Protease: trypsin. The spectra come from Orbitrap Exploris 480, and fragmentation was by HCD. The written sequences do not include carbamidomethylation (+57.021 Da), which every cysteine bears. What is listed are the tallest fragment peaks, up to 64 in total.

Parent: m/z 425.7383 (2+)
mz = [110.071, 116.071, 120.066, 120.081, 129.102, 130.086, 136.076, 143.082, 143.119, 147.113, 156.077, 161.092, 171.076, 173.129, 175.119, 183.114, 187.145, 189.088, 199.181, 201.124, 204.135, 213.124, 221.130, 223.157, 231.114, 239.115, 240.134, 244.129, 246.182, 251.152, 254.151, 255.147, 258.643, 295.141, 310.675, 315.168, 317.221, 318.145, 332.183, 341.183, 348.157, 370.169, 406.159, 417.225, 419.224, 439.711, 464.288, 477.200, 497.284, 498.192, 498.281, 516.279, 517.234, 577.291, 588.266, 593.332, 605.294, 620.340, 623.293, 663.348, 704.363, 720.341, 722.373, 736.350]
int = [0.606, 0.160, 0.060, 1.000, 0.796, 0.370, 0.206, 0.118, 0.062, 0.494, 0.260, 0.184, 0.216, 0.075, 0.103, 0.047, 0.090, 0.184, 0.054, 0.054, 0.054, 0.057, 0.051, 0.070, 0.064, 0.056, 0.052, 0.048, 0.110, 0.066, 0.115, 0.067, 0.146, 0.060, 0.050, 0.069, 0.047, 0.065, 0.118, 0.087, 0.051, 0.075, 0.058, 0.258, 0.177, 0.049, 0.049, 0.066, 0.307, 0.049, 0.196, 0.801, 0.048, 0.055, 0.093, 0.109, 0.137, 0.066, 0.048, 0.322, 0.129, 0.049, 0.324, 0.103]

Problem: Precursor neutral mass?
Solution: The value is 849.462 Da, the product of (m/z − 1.00728) and 2.

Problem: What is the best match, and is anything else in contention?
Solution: KEEFAVK, 99%

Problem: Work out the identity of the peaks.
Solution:
120.08 F immonium
129.10 y1-H2O
147.11 y1
130.09 y1-NH3
722.37 y6
417.23 precursor-NH3++
605.29 b5
704.36 b6
246.18 y2
593.33 y5
588.27 b5-NH3
477.20 internal-EEFA
406.16 internal-EEF
240.13 b2-H2O
348.16 internal-EFA
464.29 y4
517.23 b4-NH3
317.22 y3

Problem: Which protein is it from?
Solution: Heterogeneous nuclear ribonucleoprotein A/B (hnrnpabb, Q6NYA1), residues 178 to 184.

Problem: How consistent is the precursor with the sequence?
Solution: The theoretical value, m/z 425.7371, yields a relative error of +2.9 ppm.

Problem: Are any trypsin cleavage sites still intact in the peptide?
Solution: The peptide has 1, after K1.